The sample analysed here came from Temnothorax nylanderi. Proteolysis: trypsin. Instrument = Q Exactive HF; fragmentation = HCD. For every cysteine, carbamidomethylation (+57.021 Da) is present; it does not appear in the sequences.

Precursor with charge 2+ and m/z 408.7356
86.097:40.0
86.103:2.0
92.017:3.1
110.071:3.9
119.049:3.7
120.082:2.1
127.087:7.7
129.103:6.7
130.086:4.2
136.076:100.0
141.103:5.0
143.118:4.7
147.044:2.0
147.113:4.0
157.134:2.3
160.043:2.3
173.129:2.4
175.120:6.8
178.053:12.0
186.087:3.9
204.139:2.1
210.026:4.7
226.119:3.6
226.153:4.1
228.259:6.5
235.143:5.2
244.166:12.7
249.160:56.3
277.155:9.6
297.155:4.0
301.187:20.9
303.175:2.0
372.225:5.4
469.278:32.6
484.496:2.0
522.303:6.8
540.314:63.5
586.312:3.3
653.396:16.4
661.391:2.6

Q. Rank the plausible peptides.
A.
- YIAPAGPK, near certain

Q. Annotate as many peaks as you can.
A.
- imm(L/I), 86.097
- y1-H2O+, 129.103
- y1-NH3+, 130.086
- imm(Y), 136.076
- y1+, 147.113
- int(PAG), 226.119
- y2-H2O+, 226.153
- y5++, 235.143
- y2+, 244.166
- a2+, 249.160
- b2+, 277.155
- int(APAG), 297.155
- y3+, 301.187
- y4+, 372.225
- y5+, 469.278
- y6+, 540.314
- y7+, 653.396